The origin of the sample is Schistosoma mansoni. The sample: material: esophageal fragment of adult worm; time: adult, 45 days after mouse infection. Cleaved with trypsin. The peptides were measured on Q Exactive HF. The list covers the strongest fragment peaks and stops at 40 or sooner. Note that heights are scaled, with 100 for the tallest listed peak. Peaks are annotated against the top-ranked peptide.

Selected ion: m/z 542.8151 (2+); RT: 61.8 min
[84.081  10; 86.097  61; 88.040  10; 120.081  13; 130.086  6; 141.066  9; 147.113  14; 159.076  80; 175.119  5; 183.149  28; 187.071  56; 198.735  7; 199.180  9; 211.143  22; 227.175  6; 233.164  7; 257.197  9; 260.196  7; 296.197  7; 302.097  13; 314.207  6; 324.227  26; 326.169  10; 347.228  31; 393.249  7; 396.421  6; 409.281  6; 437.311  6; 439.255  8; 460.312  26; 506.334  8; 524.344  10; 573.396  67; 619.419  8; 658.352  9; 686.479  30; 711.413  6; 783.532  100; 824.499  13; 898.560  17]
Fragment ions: y1 = 147.113 | y2 = 260.196 | y3 = 347.228 | y4 = 460.312 | y5 = 573.396 | y6 = 686.479 | y7 = 783.532 | y8 = 898.560 | b2 = 187.071 | b3 = 302.097 | y1-NH3 = 130.086 | a1 = 88.040 | a2 = 159.076 | internal PI-CO = 183.149 | internal IL-CO = 199.180 | internal PI = 211.143 | internal IL = 227.175 | internal LIS-H2O = 296.197 | internal LIS = 314.207 | internal PIL = 324.227 | internal DPI = 326.169 | internal PILI = 437.311 | internal DPIL = 439.255 | internal PILIS = 524.344 | immonium K-NH3 = 84.081 | immonium L/I = 86.097
Peptide call: DADPILISLK - 0.99
PTMs: none
Bond coverage: 8 of 9
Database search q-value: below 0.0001
Source protein: Coronin (A0A3Q0KCF9)
Protein's organism: Schistosoma mansoni
Observed mass: 1083.616 Da